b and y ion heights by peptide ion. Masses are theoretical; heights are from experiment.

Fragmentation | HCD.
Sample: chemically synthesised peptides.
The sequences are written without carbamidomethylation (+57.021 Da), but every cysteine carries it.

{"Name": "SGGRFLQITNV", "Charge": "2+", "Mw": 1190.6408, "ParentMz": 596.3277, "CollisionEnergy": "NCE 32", "mz_values": [118.086, 145.061, 232.129, 333.177, 358.183, 373.701, 430.243, 480.767, 505.252, 537.788, 618.336, 746.394, 859.478, 960.526, 1074.569], "intensity_values": [140, 20, 450, 190, 50, 350, 70, 200, 50, 30, 300, 1000, 580, 420, 90], "annotation": ["y_1+", "b_2+", "y_2+", "y_3+", "b_4+", "b_7++", "b_8++", "b_9++", "b_5+", "b_10++", "b_6+", "b_7+", "b_8+", "b_9+", "b_10+"]}

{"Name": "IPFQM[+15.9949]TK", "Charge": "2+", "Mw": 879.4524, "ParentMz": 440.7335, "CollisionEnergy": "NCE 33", "mz_values": [147.113, 211.144, 248.160, 335.665, 384.191, 395.196, 523.254, 670.323, 767.376], "intensity_values": [150, 70, 50, 20, 1000, 160, 250, 650, 280], "annotation": ["y_1+", "b_2+", "y_2+", "y_5++", "y_6++", "y_3+", "y_4+", "y_5+", "y_6+"]}

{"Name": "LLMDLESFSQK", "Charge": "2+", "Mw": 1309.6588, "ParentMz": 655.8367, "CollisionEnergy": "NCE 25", "mz_values": [147.113, 227.175, 275.171, 358.216, 362.203, 473.243, 509.272, 542.753, 586.327, 596.304, 599.295, 715.370, 725.346, 802.401, 838.430, 949.470, 953.457, 1084.498, 1197.582], "intensity_values": [30, 540, 20, 40, 80, 100, 50, 170, 40, 170, 60, 30, 230, 10, 180, 10, 410, 1000, 70], "annotation": ["y_1+", "b_2+", "y_2+", "b_3+", "y_3+", "b_4+", "y_4+", "y_9++", "b_5+", "y_5+", "y_10++", "b_6+", "y_6+", "b_7+", "y_7+", "b_8+", "y_8+", "y_9+", "y_10+"]}

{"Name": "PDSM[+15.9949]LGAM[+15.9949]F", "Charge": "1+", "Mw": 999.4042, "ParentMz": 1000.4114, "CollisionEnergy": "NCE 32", "mz_values": [213.087, 300.119, 313.122, 384.159, 441.180, 447.154, 554.264, 560.238, 617.260, 688.297, 835.332], "intensity_values": [160, 500, 310, 60, 70, 1000, 240, 360, 140, 260, 60], "annotation": ["b_2+", "b_3+", "y_2+", "y_3+", "y_4+", "b_4+", "y_5+", "b_5+", "b_6+", "b_7+", "b_8+"]}

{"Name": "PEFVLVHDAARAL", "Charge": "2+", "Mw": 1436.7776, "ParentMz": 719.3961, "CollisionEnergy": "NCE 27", "mz_values": [132.102, 227.103, 359.240, 374.171, 377.204, 426.738, 430.277, 473.239, 483.280, 501.314, 532.814, 586.324, 606.348, 616.341, 618.330, 653.849, 670.870, 685.392, 753.400, 822.451, 852.469, 937.478, 965.553, 1008.515, 1064.621, 1079.552, 1211.690, 1340.732], "intensity_values": [50, 320, 40, 470, 40, 20, 50, 390, 80, 190, 60, 360, 390, 260, 150, 180, 100, 210, 1000, 130, 670, 60, 590, 30, 180, 40, 160, 40], "annotation": ["y_1+", "b_2+", "y_3+", "b_3+", "y_7++", "y_8++", "y_4+", "b_4+", "y_9++", "y_5+", "y_10++", "b_5+", "y_11++", "y_6+", "b_11++", "b_12++", "y_12++", "b_6+", "y_7+", "b_7+", "y_8+", "b_8+", "y_9+", "b_9+", "y_10+", "b_10+", "y_11+", "y_12+"]}

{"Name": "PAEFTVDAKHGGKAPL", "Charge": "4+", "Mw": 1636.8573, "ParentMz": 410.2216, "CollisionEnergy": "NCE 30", "mz_values": [132.102, 169.097, 229.155, 293.512, 298.140, 300.192, 331.854, 340.198, 364.877, 404.245, 439.764, 445.208, 485.308, 497.277, 542.330, 546.256, 546.812, 597.336, 679.389, 807.484], "intensity_values": [140, 320, 1000, 90, 600, 110, 50, 220, 20, 100, 240, 380, 30, 780, 140, 200, 250, 50, 230, 30], "annotation": ["y_1+", "b_2+", "y_2+", "y_9+++", "b_3+", "y_3+", "y_10+++", "y_7++", "y_11+++", "y_8++", "y_9++", "b_4+", "y_5+", "y_10++", "y_6+", "b_5+", "y_11++", "y_12++", "y_7+", "y_8+"]}